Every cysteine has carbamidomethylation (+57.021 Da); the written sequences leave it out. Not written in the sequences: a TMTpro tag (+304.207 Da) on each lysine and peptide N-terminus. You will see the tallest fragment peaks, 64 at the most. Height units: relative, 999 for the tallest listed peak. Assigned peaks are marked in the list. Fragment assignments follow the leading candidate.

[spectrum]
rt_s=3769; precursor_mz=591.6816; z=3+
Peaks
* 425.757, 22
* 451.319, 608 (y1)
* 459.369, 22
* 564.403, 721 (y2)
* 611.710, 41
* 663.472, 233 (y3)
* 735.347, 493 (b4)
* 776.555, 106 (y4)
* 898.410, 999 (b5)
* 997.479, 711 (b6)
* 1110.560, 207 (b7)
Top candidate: EEGDYVLVLK
Posterior probability: 99%
Monoisotopic mass: 1772.0217 Da; Mass error: +0.7 ppm; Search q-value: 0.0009; Protein: Malectin (MLEC, Q14165); Taxon: Homo sapiens; Order taken from the database: E1-D4

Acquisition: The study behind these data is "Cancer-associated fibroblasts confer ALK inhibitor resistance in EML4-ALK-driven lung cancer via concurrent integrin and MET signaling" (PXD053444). The biological source of the sample is Homo sapiens. Sample details: run type: fraction series; extract: whole proteome (no phospho-enrichment); tmt channels: vehicle (DMSO) or ALK inhibitor (AL1), monoculture or coculture with fibroblasts, 4 replicates each; fraction: 12. The sample was digested using trypsin. Measured on Q Exactive.